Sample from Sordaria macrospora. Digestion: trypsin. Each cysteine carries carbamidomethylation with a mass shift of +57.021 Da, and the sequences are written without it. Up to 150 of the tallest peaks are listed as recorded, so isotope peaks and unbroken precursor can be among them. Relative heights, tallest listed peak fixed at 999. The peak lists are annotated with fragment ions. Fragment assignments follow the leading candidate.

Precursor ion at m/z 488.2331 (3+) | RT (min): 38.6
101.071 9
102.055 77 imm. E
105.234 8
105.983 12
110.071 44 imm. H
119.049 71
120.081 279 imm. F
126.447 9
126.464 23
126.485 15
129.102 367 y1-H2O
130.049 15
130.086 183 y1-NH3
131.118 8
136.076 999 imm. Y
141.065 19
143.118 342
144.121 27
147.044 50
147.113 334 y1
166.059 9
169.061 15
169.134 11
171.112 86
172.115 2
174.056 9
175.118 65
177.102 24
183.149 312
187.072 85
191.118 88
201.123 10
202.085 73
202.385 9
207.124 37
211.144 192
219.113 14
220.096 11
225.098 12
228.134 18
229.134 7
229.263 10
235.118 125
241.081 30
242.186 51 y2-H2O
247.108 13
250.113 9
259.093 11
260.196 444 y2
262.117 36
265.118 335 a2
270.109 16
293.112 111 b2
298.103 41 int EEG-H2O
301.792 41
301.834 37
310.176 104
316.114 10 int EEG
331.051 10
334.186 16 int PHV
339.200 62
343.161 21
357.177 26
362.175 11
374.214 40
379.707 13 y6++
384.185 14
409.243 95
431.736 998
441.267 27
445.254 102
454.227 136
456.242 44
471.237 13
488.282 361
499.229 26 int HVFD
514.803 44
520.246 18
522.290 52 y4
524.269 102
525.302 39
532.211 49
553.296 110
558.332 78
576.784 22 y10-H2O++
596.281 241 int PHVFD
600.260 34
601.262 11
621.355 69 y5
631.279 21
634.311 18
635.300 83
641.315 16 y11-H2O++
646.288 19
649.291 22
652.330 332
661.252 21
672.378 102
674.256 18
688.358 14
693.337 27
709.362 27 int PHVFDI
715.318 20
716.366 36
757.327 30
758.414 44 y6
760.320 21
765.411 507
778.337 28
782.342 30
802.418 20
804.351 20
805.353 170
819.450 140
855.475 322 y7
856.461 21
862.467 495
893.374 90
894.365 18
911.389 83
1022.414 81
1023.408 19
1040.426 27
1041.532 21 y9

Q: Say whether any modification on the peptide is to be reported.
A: Modifications to report: none.

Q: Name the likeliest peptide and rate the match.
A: YEEGEPHVFDIK, 99%